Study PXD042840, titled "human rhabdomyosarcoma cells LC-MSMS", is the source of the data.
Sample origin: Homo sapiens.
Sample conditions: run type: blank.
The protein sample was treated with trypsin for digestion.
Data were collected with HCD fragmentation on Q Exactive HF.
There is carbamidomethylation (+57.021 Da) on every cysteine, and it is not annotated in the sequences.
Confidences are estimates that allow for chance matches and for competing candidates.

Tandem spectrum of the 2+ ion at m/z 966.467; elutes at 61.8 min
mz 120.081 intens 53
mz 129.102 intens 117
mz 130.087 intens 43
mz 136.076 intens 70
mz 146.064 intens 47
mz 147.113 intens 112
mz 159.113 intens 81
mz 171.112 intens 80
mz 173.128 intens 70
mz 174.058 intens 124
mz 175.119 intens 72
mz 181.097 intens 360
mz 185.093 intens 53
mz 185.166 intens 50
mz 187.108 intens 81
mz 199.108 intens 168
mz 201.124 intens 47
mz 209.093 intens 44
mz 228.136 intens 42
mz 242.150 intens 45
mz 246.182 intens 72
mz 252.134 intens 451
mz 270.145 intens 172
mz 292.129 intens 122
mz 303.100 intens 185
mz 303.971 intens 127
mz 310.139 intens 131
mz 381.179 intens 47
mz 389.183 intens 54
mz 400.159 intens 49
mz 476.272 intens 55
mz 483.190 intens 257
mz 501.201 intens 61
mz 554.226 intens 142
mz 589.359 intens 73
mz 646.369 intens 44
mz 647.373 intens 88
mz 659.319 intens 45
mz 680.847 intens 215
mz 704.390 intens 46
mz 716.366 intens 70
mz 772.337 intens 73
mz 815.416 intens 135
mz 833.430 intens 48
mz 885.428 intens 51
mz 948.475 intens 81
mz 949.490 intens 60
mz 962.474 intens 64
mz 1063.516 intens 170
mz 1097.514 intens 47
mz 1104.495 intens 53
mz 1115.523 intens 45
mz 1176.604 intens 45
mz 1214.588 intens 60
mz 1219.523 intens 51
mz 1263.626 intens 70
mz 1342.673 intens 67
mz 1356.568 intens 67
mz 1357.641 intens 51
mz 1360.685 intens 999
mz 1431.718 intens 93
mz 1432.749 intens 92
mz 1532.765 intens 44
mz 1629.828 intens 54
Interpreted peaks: [(147.113, "y1 +K"), (246.182, "y2 +V"), (476.272, "y4 +TE"), (589.359, "y5 +L"), (704.390, "y6 +D"), (833.430, "y7 +E"), (962.474, "y8 +E"), (1063.516, "y9 +T"), (1176.604, "y10 +L"), (1263.626, "y11 +S"), (1360.685, "y12 +P"), (680.847, "y12²⁺"), (1431.718, "y13 +A"), (716.366, "y13²⁺"), (1532.765, "y14 +T"), (1629.828, "y15 +P"), (815.416, "y15²⁺"), (174.058, "b1 +(+42.01)-M"), (303.100, "b2 +E"), (400.159, "b3 +P"), (501.201, "b4 +T"), (129.102, "y1-H2O"), (130.087, "y1-NH3"), (1342.673, "y12-H2O"), (483.190, "b4-H2O"), (554.226, "b5-H2O"), (146.064, "a1"), (171.112, "int. PT-CO"), (173.128, "int. SL-CO"), (181.097, "int. PT-H2O"), (185.093, "int. PS"), (199.108, "int. PT"), (201.124, "int. SL"), (252.134, "int. PTA-H2O"), (270.145, "int. PTA")]
Candidate sequences:
#1 (+42.01)-MEPTAPSLTEEDLTEVK	99%
Modifications: acetylation on the N-terminus
Formula: C82H134N18O33S
Theoretical neutral mass: 1930.9081 Da
Matched intensity: 72%
Bond coverage: 15 of 16
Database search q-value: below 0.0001
Neutral mass: 1930.919 Da